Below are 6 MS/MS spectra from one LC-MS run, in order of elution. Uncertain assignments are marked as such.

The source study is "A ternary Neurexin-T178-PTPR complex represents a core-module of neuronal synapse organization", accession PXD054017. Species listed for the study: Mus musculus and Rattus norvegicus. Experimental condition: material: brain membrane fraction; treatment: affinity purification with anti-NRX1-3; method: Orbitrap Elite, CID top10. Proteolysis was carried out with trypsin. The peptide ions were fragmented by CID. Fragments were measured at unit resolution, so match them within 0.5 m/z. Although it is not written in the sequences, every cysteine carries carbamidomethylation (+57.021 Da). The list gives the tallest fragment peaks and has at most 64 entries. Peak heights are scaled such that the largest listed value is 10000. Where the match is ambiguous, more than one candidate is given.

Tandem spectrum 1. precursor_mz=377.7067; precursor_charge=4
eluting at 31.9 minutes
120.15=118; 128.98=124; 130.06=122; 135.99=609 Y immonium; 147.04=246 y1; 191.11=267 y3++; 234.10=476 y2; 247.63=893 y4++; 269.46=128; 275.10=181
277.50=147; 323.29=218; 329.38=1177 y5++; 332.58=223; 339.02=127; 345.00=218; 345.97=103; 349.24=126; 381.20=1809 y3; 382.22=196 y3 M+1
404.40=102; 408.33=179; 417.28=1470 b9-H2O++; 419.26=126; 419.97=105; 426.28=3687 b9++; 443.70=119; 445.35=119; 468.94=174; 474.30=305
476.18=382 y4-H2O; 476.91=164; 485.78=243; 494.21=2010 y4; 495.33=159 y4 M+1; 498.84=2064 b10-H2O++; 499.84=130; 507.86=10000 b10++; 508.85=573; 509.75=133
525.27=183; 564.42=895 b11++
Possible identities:
1) LRGGHAGTTYIFSK	90%
Mods: none
Share of listed intensity explained: 85%

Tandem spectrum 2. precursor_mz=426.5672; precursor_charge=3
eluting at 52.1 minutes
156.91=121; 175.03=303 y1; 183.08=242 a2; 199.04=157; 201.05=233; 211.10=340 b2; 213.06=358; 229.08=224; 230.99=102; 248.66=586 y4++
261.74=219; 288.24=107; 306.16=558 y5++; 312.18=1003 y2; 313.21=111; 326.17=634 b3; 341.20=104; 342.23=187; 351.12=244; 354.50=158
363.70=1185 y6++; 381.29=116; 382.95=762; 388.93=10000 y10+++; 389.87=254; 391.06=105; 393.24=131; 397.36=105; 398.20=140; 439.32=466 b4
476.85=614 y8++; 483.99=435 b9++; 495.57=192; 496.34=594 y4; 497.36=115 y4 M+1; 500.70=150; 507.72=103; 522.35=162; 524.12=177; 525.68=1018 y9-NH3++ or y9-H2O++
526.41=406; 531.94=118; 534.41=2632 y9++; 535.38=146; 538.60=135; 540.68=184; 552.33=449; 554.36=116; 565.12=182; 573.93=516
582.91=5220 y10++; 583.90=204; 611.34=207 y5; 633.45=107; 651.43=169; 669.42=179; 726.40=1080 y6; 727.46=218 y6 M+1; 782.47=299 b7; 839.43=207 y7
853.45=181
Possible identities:
1) LPDLIN(deam)DALHR	99%
Mods: deamidation on N6
Share of listed intensity explained: 78%

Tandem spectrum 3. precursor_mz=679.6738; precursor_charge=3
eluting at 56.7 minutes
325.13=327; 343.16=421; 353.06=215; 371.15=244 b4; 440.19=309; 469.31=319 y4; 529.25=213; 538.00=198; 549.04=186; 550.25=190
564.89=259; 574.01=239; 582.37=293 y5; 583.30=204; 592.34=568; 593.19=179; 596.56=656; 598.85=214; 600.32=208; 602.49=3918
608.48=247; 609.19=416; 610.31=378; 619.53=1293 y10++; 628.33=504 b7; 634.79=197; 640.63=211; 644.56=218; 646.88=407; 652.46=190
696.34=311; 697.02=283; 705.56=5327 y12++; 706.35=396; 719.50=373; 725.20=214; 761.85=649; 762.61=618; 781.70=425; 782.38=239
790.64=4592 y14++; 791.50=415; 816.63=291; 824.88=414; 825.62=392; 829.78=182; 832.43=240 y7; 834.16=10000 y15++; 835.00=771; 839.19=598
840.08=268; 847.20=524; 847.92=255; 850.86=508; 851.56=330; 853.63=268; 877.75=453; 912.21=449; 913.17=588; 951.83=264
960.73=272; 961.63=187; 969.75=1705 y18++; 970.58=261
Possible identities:
1) VDS(-h2o)SSGLGDYLELHIHQGK	50%
2) VDSS(-h2o)SGLGDYLELHIHQGK	15%
3) VD(-h2o)SSSGLGDYLELHIHQGK	15%
4) VDSSS(-h2o)GLGDYLELHIHQGK	5%
The fragments leave the site open.

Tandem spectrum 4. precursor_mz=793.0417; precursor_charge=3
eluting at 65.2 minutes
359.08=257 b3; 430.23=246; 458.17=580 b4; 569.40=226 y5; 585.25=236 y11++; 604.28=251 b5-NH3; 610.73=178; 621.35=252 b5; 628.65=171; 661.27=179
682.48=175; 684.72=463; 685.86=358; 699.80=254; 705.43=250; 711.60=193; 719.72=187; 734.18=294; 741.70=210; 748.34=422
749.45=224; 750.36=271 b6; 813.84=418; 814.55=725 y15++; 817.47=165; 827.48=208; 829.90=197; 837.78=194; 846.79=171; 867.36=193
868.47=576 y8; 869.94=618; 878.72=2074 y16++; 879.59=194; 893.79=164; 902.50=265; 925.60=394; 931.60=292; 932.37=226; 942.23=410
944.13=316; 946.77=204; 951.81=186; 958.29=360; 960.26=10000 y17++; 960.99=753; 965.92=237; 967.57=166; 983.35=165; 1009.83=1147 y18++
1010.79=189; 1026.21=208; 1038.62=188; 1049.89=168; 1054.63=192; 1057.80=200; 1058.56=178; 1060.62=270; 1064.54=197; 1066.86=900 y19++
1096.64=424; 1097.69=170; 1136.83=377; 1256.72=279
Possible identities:
1) DENVYECVAQN(deam)SVGEITIHAK	65%
2) DENVYECVAQ(deam)NSVGEITIHAK	20%
3) DENVYECVAQNSVGEITIHAK via the M+1 peak	5%
Protein's organism: Mus musculus

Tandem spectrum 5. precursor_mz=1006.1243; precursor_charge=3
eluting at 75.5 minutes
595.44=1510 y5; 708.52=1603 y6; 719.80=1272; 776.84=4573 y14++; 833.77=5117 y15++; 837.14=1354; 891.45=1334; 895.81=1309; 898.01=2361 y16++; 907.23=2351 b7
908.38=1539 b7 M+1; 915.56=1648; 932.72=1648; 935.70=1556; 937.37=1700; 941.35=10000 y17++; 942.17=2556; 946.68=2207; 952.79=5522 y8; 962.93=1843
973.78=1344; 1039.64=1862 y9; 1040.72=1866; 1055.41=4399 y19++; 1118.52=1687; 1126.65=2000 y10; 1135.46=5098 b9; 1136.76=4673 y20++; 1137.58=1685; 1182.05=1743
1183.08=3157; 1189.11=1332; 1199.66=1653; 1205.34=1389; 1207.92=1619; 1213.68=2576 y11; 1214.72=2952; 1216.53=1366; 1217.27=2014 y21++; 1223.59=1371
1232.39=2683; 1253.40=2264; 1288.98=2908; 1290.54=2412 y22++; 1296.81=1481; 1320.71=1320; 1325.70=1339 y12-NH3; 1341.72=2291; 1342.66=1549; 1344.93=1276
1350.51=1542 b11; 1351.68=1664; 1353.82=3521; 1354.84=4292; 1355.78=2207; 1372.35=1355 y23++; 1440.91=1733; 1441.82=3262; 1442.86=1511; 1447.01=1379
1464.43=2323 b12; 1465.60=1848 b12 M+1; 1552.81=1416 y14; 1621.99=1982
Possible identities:
1) GSEYFCYDLSQNPIQ(deam)SSSDEITLSFK	80%
2) GSEYFCYDLSQN(deam)PIQSSSDEITLSFK	10%
The fragments leave the site open.

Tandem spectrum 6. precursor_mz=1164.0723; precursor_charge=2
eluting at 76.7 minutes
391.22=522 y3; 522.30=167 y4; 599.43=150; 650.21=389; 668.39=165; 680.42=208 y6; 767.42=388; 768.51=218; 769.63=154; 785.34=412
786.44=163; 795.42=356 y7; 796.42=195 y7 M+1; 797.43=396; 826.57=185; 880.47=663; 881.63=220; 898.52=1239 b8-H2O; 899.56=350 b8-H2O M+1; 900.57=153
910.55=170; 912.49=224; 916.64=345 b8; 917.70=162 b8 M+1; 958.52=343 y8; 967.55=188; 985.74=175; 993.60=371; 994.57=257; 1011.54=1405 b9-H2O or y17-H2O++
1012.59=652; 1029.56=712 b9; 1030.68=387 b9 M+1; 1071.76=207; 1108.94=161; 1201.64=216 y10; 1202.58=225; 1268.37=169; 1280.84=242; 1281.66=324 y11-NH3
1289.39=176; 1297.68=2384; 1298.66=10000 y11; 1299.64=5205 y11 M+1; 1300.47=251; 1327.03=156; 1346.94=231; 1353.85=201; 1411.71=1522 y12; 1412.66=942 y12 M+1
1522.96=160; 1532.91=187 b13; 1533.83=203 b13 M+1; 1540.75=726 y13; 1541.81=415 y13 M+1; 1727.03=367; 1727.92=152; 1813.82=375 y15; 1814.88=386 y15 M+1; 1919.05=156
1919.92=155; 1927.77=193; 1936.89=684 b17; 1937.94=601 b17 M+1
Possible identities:
1) TSVLLSWEIPENYN(deam)SAMPFK	85%
2) TSVLLSWEIPEN(deam)YNSAMPFK	10%
The fragments leave the site open.
Mods: deamidation on N14
Share of listed intensity explained: 71%